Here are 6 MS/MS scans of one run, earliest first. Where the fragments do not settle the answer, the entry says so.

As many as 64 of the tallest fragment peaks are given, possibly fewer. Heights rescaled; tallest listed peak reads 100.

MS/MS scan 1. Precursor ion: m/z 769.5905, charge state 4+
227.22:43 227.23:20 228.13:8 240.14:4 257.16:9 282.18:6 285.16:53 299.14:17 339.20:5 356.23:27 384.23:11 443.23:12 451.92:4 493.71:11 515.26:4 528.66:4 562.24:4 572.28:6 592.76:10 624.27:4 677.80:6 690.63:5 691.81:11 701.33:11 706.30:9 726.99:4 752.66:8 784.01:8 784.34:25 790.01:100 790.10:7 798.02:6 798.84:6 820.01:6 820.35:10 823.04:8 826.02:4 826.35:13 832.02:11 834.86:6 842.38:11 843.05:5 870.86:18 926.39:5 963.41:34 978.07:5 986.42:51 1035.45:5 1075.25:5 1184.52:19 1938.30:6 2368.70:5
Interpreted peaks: no assignments
Candidates, best first: no peptide assigned

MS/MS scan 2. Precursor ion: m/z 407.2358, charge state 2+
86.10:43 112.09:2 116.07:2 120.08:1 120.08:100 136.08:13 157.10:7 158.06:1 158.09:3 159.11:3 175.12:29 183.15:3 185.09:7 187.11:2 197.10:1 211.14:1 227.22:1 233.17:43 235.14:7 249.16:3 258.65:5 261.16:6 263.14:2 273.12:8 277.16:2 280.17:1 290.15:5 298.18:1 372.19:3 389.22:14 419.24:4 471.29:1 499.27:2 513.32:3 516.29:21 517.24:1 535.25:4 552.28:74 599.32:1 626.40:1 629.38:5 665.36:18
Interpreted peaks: 175.12 = y1, 419.24 = y3, 516.29 = y4, 258.65 = y4++, 629.38 = y5, 185.09 = b2, 298.18 = b3, 158.09 = y1-NH3, 499.27 = y4-NH3, 280.17 = b3-H2O, 157.10 = a2, 183.15 = internal PL-CO, 211.14 = internal PL, 86.10 = imm. L/I, 112.09 = imm. R-NH3, 120.08 = imm. F
Candidates, best first:
* SPLPPFR [50%]

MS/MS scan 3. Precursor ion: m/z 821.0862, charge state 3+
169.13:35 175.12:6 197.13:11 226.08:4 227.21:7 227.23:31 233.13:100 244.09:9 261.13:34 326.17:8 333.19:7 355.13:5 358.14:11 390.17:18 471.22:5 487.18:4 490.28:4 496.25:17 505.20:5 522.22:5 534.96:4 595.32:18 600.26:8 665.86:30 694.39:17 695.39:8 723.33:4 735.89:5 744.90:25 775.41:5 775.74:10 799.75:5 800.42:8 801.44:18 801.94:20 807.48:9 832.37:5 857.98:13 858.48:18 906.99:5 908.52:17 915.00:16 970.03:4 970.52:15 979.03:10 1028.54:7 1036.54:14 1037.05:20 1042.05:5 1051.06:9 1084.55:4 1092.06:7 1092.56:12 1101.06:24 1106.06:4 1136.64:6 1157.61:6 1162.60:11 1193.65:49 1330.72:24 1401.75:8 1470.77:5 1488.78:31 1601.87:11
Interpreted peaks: no assignments
Candidates, best first: not identified

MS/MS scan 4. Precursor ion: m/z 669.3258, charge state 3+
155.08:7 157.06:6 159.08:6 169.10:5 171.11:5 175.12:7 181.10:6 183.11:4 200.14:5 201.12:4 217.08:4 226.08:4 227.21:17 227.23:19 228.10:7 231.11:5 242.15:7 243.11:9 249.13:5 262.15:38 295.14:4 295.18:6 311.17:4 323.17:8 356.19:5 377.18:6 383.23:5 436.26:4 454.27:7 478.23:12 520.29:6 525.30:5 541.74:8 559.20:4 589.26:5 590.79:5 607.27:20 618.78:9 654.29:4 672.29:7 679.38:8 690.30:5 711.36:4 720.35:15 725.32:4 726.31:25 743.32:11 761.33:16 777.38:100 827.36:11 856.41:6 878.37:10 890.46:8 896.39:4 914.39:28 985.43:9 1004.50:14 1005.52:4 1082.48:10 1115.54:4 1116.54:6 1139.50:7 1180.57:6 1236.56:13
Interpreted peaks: 175.12 = y1, 520.29 = y4, 726.31 = y6, 827.36 = y7, 914.39 = y8, 985.43 = y9, 1082.48 = y10, 541.74 = y10++, 1139.50 = y11, 1236.56 = y12, 618.78 = y12++, 896.39 = y8-H2O, 157.06 = b2-H2O, 228.10 = b3-H2O, 311.17 = internal AAAP, 323.17 = internal APGP, 383.23 = internal APTL, 454.27 = internal PTLAA, 525.30 = internal PTLAAA
Candidates, best first:
* SSAPTLAAAPGPASTGC[+45.9877]PFTR [90%]

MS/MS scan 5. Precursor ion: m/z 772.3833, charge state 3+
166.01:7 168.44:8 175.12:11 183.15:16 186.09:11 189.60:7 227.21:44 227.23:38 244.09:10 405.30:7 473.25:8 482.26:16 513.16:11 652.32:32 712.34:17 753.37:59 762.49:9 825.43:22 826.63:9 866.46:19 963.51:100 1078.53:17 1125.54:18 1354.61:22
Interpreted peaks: no assignments
Candidates, best first: no reliable match

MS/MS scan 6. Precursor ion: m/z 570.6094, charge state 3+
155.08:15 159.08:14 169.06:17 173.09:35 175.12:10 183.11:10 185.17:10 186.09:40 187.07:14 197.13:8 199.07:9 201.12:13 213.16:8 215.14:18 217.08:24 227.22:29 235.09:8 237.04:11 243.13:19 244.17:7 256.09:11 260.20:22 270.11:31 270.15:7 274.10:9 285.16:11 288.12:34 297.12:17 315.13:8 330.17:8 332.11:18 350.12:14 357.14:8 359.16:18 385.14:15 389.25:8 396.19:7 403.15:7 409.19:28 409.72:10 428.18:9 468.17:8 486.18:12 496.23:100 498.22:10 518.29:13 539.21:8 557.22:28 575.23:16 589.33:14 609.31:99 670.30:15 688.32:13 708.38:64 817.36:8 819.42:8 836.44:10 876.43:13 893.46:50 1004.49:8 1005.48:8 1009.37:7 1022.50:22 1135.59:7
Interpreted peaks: no assignments
Candidates, best first: no reliable match

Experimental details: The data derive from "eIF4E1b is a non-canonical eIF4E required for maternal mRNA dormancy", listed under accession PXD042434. Derived from Danio rerio. Enzymatic digestion was performed using trypsin. Ion dissociation was performed by HCD.